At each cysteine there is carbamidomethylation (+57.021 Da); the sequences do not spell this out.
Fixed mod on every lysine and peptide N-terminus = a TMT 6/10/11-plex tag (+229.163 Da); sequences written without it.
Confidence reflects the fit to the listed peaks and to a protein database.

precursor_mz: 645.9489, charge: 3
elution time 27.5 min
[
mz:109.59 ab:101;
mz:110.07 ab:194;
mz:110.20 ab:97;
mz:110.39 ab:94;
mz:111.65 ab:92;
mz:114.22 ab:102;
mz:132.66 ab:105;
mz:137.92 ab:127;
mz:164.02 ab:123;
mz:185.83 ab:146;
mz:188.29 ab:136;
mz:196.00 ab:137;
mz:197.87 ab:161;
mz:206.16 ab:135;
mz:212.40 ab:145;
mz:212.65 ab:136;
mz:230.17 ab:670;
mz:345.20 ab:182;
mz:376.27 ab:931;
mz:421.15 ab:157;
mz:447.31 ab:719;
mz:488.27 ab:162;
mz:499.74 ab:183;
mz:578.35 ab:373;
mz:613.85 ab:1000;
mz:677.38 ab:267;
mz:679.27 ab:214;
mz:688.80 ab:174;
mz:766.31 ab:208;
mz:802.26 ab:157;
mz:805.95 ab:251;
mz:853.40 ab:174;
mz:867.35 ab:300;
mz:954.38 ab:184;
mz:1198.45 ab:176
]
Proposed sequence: CCESTSEDCMAK
P(correct): 99%
Could also be: -
Modifications: only the fixed ones; Calculated monoisotopic mass: 1934.8248 Da; Precursor error: +0.0 ppm; Backbone bonds with an ion: 9 of 11; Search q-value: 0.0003; Protein: Vitamin D-binding protein (GC, A0ABI7XRM3); Position in protein: 265-276; Protein's organism: Felis catus
Fragment annotation: 376.27 -> y(1) | 447.31 -> y(2) | 230.17 -> tag ion | 578.35 -> y(3) | 867.35 -> b(5) | 679.27 -> b(3) | 766.31 -> b(4) | 954.38 -> b(6) | 1198.45 -> b(8) | 853.40 -> y(5)

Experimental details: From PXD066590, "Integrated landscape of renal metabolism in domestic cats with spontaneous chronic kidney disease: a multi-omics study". The sample was prepared from Felis catus. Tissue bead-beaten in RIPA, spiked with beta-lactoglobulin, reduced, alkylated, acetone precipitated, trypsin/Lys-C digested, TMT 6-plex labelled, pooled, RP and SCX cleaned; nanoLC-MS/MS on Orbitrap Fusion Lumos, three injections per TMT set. Conditions of this sample: material: kidney cortex. The proteins were cleaved with trypsin. Instrument | Orbitrap Fusion Lumos.